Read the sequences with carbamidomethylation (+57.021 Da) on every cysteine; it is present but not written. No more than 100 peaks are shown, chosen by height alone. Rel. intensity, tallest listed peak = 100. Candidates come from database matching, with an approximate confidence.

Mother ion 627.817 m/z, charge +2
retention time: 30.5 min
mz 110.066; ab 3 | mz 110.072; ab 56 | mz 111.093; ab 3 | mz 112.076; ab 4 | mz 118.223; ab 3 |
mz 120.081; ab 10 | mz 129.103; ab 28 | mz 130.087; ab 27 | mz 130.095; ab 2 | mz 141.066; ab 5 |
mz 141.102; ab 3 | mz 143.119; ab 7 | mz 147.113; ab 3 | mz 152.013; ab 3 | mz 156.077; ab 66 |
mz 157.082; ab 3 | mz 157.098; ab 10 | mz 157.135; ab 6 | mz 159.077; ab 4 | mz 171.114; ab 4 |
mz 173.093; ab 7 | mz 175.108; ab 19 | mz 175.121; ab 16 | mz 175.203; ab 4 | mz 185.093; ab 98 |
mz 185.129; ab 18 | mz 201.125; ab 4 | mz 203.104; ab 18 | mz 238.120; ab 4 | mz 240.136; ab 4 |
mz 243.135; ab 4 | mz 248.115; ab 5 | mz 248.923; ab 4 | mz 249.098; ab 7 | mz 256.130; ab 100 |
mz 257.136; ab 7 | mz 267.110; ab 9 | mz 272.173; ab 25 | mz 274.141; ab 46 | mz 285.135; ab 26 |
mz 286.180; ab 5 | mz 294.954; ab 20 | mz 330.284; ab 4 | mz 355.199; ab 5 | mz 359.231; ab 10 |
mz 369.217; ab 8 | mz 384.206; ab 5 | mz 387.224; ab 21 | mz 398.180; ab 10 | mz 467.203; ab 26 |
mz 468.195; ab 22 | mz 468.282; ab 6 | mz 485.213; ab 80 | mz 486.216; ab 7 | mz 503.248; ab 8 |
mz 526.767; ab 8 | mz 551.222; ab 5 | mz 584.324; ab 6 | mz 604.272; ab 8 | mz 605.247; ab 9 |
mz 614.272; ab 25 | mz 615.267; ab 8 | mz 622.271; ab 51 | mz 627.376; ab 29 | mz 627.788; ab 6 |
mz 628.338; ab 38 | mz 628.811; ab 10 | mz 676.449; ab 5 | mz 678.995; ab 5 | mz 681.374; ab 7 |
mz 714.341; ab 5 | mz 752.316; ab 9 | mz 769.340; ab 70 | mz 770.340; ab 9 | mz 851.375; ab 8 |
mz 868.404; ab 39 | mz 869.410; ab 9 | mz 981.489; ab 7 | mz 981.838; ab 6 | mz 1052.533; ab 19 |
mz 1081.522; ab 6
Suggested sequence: TTALVFHSNQH
Reliability: 99%
Mods: none
Calculated mass: 1253.6153 Da
Source protein: Inhibitory synaptic factor 2A (INSYN2A, Q6ZSG2)
Position in protein: 170-180
Measured neutral mass: 1253.619 Da
What each peak is: imm(H) at 110.072, imm(F) at 120.081, y1 at 156.077, y1 13C at 157.082, int AL-CO at 157.135, int TA at 173.093, a2 at 175.108, b2-H2O at 185.093, int AL at 185.129, b2 at 203.104, b3-H2O at 256.130, b3-H2O 13C at 257.136, y2-NH3 at 267.110, b3 at 274.141, int FH at 285.135, a4 at 359.231, b4-H2O at 369.217, int VFH at 384.206, b4 at 387.224, y3 at 398.180, y4-H2O at 467.203, b5-H2O at 468.282, y4 at 485.213, y4 13C at 486.216, y9(2+) at 526.767, y5-NH3 at 605.247, y5 at 622.271, y6-NH3 at 752.316, y6 at 769.340, y6 13C at 770.340, y7-NH3 at 851.375, y7 at 868.404, y7 13C at 869.410, y8 at 981.489, y9 at 1052.533

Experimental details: Sample species: Homo sapiens. Fragmentation type: HCD.